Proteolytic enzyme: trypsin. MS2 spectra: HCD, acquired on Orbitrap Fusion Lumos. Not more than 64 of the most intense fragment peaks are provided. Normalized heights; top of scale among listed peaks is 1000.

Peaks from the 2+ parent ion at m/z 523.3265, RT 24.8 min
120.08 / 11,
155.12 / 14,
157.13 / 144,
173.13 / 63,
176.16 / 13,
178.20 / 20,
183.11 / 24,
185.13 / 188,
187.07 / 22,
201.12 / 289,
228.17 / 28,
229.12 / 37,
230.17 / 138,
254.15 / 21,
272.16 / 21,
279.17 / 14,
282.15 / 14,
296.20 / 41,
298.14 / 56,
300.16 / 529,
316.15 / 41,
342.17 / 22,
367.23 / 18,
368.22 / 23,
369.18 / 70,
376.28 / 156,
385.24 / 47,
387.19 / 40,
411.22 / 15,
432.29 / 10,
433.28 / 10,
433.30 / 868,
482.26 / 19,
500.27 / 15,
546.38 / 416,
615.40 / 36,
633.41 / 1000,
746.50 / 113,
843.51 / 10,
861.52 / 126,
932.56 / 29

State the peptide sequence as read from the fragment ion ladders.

Taking the precursor at m/z 523.3265 with its charge of 2+, we get a neutral mass of 1044.638 Da.

Take water plus a proton (19.018) as the start and read the y series from the C-terminus:
y1 376.28: +357.26 = K(+229.16)
y2 433.30: +57.02 = G
y3 546.38: +113.08 = L/I
y4 633.41: +87.03 = S
y5 746.50: +113.09 = L/I
y6 861.52: +115.02 = D
y7 932.56: +71.04 = A
Interval from the last y ion to the full peptide (MH+): 113.09 = L/I

Reading from the N-terminal end, the b series starts at a proton (1.007):
b2 185.13: +184.12 = tentatively A + L/I, order unknown
b3 300.16: +115.03 = D
b5 500.27: +200.11 = tentatively L/I + S, or T + V, order unknown
Subtract the last b ion from the whole peptide (MH+, less water): 527.37 = residues not identified by this step

With a calculated mass of 1044.638 Da, LADISLGK(tmt) is the matched peptide. Caveat: nothing in these steps tells L from I.

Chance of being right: 99%
Marked peaks:
y1 376.28
y2 433.30
y3 546.38
y4 633.41
y5 746.50
y6 861.52
y7 932.56
b2 185.13
b3 300.16
b5 500.27
y4-18 615.40
y6-18 843.51
b3-18 282.15
b5-18 482.26
a2 157.13
a3 272.16
int IS-28 173.13
int IS-18 183.11
int AD 187.07
int IS 201.12
int DI 229.12
int DIS-18 298.14
int DIS 316.15
int ADIS 387.19
cleaved tag 230.17